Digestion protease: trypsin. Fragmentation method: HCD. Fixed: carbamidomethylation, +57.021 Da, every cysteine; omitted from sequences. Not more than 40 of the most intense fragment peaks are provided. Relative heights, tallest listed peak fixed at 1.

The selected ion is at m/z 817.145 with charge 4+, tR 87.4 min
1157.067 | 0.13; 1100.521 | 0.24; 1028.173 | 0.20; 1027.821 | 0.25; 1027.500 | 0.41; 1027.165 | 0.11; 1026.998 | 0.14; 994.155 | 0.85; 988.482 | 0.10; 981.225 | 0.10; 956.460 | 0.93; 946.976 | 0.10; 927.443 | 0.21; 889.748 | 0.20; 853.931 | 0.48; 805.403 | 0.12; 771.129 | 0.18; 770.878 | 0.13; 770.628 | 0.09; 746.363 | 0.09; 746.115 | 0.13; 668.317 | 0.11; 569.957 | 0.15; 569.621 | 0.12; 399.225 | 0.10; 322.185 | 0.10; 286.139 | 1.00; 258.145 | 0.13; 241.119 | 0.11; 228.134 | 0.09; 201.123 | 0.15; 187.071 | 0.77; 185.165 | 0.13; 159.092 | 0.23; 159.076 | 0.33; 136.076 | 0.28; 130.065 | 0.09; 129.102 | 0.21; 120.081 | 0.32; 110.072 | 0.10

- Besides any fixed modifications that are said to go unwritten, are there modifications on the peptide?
  No, none to report.

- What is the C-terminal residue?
  R, arginine.

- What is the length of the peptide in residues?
  A total of 26 residues.

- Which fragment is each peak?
  y(5)(2+) = 322.19, y(6)(3+) +E = 258.15, y(12)(2+) = 805.40, y(13)(2+) +P = 853.93, y(13)(3+) = 569.62, y(14)(2+) +W = 946.98, y(15)(2+) +C = 1027.00, y(16)(2+) +F = 1100.52, y(17)(2+) +L = 1157.07, y(20)(3+) +CGH = 889.75, y(21)(3+) +L = 927.44, y(22)(3+) +S = 956.46, y(23)(3+) +I = 994.16, y(24)(3+) +V = 1027.17, y(24)(4+) = 770.63, b(2) +DA = 187.07, b(3) +V = 286.14, b(4) +I = 399.23, a(2) = 159.08, internal-IS = 201.12, immonium H = 110.07, immonium F = 120.08, immonium W = 159.09, y(13)(3+) isotope = 569.96, y(24)(4+) isotope = 770.88, y(24)(4+) 2nd isotope = 771.13

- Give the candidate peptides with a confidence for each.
    DAVISLCGHLFCWPCLHQWLETRPNR [almost certain, 99%]